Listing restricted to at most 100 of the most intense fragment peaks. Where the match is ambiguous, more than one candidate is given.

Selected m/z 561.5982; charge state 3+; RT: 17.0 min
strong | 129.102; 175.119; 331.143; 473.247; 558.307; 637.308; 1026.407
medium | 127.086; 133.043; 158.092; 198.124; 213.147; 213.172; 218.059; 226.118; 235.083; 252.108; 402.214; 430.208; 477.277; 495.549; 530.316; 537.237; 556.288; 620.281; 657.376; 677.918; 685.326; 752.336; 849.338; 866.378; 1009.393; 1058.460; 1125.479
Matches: {"KC[Carbamidomethyl]GLVVC[Carbamidomethyl]NDC[Carbamidomethyl]SSKR": "almost certain, 99%"}
Molecular formula: C65H115N23O23S3 | Explained intensity: 44% | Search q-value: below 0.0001 | Species: Dreissena polymorpha
Peak identities: 133.043 [imm(C(cam))], 158.092 [y1-NH3], 175.119 [y1], 331.143 [int(C[Carbamidomethyl]GL)], 477.277 [y4], 558.307 [b5], 620.281 [y5-NH3], 637.308 [y5], 657.376 [b6], 752.336 [y6], 866.378 [y7], 1026.407 [y8], 1125.479 [y9]

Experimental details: The biological material was derived from Dreissena polymorpha. Proteolysis was carried out with trypsin. The experiment used Q Exactive as its mass spectrometer.